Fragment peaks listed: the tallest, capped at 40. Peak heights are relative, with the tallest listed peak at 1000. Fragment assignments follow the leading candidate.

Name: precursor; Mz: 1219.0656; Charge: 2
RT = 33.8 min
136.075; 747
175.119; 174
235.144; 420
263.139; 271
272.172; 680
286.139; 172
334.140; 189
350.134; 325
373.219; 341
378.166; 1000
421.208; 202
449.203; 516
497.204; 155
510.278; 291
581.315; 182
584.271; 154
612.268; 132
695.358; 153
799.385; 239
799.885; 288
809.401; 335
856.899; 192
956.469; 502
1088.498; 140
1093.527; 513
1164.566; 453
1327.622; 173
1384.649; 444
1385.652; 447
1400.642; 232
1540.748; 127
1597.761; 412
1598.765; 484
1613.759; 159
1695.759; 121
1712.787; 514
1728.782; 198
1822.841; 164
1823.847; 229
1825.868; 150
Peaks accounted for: 136.075 (Y immonium); 175.119 (y1); 235.144 (a2); 263.139 (b2); 272.172 (y2); 286.139 (internal VDA); 334.140 (internal DAF); 373.219 (y3); 378.166 (b3); 421.208 (a4); 449.203 (b4); 510.278 (y4); 581.315 (y5); 695.358 (y6); 809.401 (y7); 956.469 (y8); 1093.527 (y9); 1400.642 (y12); 1613.759 (y15); 1728.782 (y16); 1823.847 (y17-H2O)
Call: YVDAFIDGGVGYSHFNNAHTPR
Confidence: more likely than not, 75%
Runners-up: nothing close
Observed mass: 2436.117 Da

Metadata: Taxonomy: Prevotella intermedia ATCC 25611 = DSM 20706. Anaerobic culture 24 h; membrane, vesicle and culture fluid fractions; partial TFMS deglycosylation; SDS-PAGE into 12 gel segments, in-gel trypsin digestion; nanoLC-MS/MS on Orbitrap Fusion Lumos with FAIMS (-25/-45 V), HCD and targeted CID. Conditions of this sample: strain: ATCC 25611; medium: brain-heart infusion and tryptic soy broth with hemin, vitamin K and cysteine; time: 24 h growth. Proteins were cut into peptides with trypsin. Instrument | Orbitrap Fusion Lumos.